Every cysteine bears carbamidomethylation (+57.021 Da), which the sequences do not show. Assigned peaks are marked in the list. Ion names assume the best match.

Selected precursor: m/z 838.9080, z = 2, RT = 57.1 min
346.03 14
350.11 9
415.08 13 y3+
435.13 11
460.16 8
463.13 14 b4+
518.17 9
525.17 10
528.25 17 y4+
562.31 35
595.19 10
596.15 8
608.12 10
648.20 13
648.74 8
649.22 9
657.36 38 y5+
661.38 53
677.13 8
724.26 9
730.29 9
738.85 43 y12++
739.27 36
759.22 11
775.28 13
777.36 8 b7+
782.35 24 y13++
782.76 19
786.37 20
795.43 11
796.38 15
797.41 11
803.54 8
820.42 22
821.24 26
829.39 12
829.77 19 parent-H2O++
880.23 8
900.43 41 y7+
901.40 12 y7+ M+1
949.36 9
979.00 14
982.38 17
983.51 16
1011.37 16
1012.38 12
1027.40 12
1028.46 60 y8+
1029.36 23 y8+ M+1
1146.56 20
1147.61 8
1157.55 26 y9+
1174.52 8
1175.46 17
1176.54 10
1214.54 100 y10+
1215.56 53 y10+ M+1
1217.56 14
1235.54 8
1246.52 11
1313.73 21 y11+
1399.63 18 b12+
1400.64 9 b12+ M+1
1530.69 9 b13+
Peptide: ISYVGEQGWELHMK - 99%
Chemical formula: C76H113N19O22S
Calculated mass: 1675.8028 Da
Matched intensity: 46%
Backbone bonds with an ion: 12 of 13
Residues whose order the peaks leave open: G8-W9

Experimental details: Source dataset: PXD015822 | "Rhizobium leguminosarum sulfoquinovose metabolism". organism=Rhizobium cf. leguminosarum. Sample conditions: material: whole cell lysate; treatment: sulfoquinovose. Enzyme used for proteolysis: trypsin. The spectra come from LTQ Orbitrap Elite, and fragmentation was by CID. Low-resolution MS/MS; allow 0.5 m/z on fragment masses.